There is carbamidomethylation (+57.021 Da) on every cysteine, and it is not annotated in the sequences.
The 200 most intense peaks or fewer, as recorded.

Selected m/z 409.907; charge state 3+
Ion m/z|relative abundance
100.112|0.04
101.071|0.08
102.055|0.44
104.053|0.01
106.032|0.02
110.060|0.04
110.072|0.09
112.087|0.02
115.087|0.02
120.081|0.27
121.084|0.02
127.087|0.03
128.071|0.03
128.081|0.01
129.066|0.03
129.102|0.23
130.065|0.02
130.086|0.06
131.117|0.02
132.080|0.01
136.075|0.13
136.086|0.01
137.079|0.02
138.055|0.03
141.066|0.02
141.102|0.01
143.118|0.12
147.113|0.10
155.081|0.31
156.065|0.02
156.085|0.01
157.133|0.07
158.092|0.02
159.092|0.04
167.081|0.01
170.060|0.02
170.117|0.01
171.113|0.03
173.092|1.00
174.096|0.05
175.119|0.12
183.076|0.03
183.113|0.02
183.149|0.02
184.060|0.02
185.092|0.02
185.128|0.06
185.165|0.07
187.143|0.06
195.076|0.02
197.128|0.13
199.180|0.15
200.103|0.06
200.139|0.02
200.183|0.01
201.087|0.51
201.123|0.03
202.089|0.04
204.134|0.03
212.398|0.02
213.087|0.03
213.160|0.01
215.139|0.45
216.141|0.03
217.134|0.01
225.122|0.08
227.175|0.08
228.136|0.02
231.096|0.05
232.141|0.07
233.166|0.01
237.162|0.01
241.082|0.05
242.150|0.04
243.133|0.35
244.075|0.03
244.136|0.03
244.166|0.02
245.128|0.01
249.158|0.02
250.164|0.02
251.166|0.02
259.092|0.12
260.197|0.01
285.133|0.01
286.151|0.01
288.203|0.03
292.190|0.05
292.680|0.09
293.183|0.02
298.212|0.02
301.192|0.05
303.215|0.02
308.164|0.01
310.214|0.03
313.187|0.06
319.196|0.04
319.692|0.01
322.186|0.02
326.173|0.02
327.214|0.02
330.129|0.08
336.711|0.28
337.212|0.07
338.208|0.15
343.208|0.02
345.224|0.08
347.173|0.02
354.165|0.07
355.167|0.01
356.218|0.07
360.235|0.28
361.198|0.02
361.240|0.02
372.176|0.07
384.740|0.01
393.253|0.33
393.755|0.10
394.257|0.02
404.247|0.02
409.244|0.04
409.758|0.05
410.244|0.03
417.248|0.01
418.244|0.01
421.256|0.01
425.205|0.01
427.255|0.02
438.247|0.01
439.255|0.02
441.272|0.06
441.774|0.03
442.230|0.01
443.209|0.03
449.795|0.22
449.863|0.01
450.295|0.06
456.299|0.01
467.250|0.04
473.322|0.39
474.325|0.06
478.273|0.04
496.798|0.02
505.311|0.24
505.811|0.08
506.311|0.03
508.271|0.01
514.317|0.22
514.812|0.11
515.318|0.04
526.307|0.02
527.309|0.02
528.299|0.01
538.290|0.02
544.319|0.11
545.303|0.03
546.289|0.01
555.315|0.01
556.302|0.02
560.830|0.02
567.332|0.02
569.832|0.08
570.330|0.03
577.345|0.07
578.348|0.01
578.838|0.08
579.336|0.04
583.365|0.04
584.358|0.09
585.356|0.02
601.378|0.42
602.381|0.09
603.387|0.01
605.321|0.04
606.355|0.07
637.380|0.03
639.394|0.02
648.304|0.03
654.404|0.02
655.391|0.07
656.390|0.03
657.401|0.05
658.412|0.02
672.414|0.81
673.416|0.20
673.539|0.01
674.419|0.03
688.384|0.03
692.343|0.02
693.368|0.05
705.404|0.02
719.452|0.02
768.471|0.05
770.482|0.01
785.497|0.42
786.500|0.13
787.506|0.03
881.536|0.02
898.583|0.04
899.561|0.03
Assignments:
- imm Q, 101.071
- imm E, 102.055
- imm R-NH3, 112.087
- y1-H2O, 129.102
- y1-NH3, 130.086
- internal LG-CO, 143.118
- y1, 147.113
- internal LA-CO, 157.133
- internal LG, 171.113
- a2, 173.092
- a2 isotope, 174.096
- b2-H2O, 183.076
- internal LA, 185.128
- internal LL-CO, 199.180
- internal AQ, 200.103
- internal LL-CO isotope, 200.183
- b2, 201.087
- b2 isotope, 202.089
- internal EL-CO, 215.139
- internal EL-CO isotope, 216.141
- internal EL-H2O, 225.122
- internal LL, 227.175
- internal EE-CO, 231.096
- y4^2+, 237.162
- internal EE-H2O, 241.082
- internal QL, 242.150
- internal EL, 243.133
- internal EL isotope, 244.136
- internal EE, 259.092
- y5-NH3^2+, 292.680
- y5-NH3^2+ isotope, 293.183
- internal LLA, 298.212
- y5^2+, 301.192
- y2, 303.215
- internal LAQ, 313.187
- internal LGR, 327.214
- b3, 330.129
- y6^2+, 336.711
- y6^2+ isotope, 337.212
- internal ELL-H2O, 338.208
- y3-NH3, 343.208
- internal EEL-H2O, 354.165
- internal EEL-H2O isotope, 355.167
- internal ELL, 356.218
- y3, 360.235
- y3 isotope, 361.240
- internal EEL, 372.176
- y7-NH3^2+, 384.740
- y7^2+, 393.253
- y7^2+ isotope, 393.755
- y7^2+ 2nd isotope, 394.257
- b4-H2O, 425.205
- internal ELLA, 427.255
- b4, 443.209
- y8^2+, 449.795
- y8^2+ isotope, 450.295
- y4, 473.322
- y4 isotope, 474.325
- y9-H2O^2+, 505.311
- y9-H2O^2+ isotope, 505.811
- y9-H2O^2+ 2nd isotope, 506.311
- y9^2+, 514.317
- a5, 528.299
- b5-H2O, 538.290
- b5, 556.302
- y10-H2O^2+, 569.832
- y10-H2O^2+ isotope, 570.330
- y10^2+, 578.838
- y10^2+ isotope, 579.336
- y5, 601.378
- y5 isotope, 602.381
- y5 2nd isotope, 603.387
- y6-NH3, 655.391
- y6-NH3 isotope, 656.390
- y6, 672.414
- y6 isotope, 673.416
- y6 2nd isotope, 674.419
- y7-NH3, 768.471
- y7, 785.497
- y7 isotope, 786.500
- y7 2nd isotope, 787.506
- y8, 898.583
Rank 1: AEELLAQLGRK
Confidence: 0.99
Close rivals: none in contention
Formula: C53H94N16O17; Calculated mass: 1226.6983 Da; Explained intensity: 72%; Backbone bonds with an ion: 10 of 10; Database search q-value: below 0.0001; Source protein: Myosin-14 (Myh14, Q6URW6); Location: 1099-1109; Organism: Mus musculus; Neutral mass: 1226.699 Da; Order not fixed by the main ion series: none

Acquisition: Organism of origin: Mus musculus. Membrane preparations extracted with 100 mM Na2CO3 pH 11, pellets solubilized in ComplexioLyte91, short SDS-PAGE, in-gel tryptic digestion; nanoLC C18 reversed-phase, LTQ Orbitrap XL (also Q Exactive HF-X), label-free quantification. The protease here was trypsin.